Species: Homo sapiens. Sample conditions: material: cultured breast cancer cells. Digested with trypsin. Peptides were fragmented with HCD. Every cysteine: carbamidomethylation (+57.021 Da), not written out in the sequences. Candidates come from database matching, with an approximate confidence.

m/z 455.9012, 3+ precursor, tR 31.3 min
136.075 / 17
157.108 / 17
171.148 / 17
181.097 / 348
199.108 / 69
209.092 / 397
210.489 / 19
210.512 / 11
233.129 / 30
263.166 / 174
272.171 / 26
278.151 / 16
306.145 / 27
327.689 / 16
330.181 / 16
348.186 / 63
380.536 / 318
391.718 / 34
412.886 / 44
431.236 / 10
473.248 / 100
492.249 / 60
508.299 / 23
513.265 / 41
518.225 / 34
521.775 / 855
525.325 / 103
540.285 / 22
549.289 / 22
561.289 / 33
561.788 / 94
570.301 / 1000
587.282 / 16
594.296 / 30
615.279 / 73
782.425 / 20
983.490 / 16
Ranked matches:
1. EPPPYQEPRPR: confident
Calculated mass: 1364.6837 Da
Intensity explained: 85%
Bonds covered: 8 of 10
Order not fixed by the main ion series: P8-R9, P10-R11
Fragment annotation: {"272.171": "y2", "525.325": "y4", "263.166": "y4^2+", "327.689": "y5^2+", "782.425": "y6", "391.718": "y6^2+", "473.248": "y7^2+", "521.775": "y8^2+", "348.186": "y8^3+", "570.301": "y9^2+", "380.536": "y9^3+", "412.886": "y10^3+", "157.108": "y1-H2O", "508.299": "y4-NH3", "513.265": "y8-NH3^2+", "561.788": "y9-NH3^2+", "209.092": "b2-H2O", "306.145": "b3-H2O", "587.282": "b10-H2O^2+", "199.108": "a2", "518.225": "int. PYQE", "615.279": "int. PPYQE", "136.075": "Imm-Y"}